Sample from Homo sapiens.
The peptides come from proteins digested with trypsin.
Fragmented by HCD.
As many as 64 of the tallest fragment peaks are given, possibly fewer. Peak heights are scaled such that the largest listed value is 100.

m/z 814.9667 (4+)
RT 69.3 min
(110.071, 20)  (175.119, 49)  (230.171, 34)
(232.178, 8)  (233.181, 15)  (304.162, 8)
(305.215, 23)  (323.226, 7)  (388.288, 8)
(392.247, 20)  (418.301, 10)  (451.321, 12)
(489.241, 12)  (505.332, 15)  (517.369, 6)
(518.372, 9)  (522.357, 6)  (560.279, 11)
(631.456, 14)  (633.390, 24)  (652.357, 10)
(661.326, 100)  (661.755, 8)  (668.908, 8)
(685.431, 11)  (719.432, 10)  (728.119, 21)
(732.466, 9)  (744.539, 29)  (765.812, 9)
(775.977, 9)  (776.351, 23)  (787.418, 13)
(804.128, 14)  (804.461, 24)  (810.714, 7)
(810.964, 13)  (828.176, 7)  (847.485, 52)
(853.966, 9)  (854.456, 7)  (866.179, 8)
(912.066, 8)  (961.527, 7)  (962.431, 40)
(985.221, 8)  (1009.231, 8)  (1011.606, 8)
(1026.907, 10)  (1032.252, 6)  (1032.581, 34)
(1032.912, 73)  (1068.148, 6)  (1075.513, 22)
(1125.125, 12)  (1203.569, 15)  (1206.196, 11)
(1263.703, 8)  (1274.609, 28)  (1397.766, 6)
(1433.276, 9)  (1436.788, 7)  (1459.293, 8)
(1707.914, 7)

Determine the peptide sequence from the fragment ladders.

The precursor's neutral mass is 3255.838 Da, given m/z 814.9667 and charge 4+.

Take water plus a proton (19.018) as the start and read the y series from the C-terminus:
y1 175.119: +156.101 = R
y2 304.162: +129.043 = E
y4 489.241: +185.079 = possibly A + N, or G + Q
y5 560.279: +71.038 = A
y6 661.326: +101.047 = T
y7 776.351: +115.025 = D
y8 962.431: +186.080 = W
y9 1075.513: +113.082 = L/I
y10 1203.569: +128.056 = Q
y11 1274.609: +71.040 = A
Step from the last y ion to MH+: 1982.24 = an open gap

The b-ion series, read from the N-terminus, with a start of 1.007 (one proton):
b1 392.247: +391.240 = S with the terminal +304.21
b2 505.332: +113.085 = L/I
b3 633.390: +128.058 = Q
b4 732.466: +99.076 = V
b5 847.485: +115.019 = D

From b 847.485, y 1274.609 and the neutral mass: 1135.76 = an open gap

Result: [TMTpro]-SLQVD<1135.76>AQLWDTA<185.079>ER, incomplete where a mass is shown. L = Leu or Ile.

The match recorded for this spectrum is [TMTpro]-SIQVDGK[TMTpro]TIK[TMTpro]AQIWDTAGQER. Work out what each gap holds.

1135.76 Da is GK[TMTpro]TIK[TMTpro], whose residues add up to 1135.757.
185.079 Da is GQ, whose residues add up to 185.080.
Its calculated mass is 3255.840 Da, and the precursor gives 3255.838.

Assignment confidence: very high
Fragment assignments: 175.119 is y1, 304.162 is y2, 489.241 is y4, 560.279 is y5, 661.326 is y6, 776.351 is y7, 962.431 is y8, 1075.513 is y9, 1203.569 is y10, 1274.609 is y11, 853.966 is y12^2, 804.128 is y16^3, 392.247 is b1, 505.332 is b2, 633.390 is b3, 732.466 is b4, 847.485 is b5, 668.908 is b7^2, 719.432 is b8^2, 775.977 is b9^2, 661.755 is b10^3, 685.431 is b11^3, 728.119 is b12^3, 765.812 is b13^3, 866.179 is b15^3, 810.714 is precursor-17^4, 305.215 is intact tag, 804.461 is y16^3+i, 810.964 is precursor-17^4+i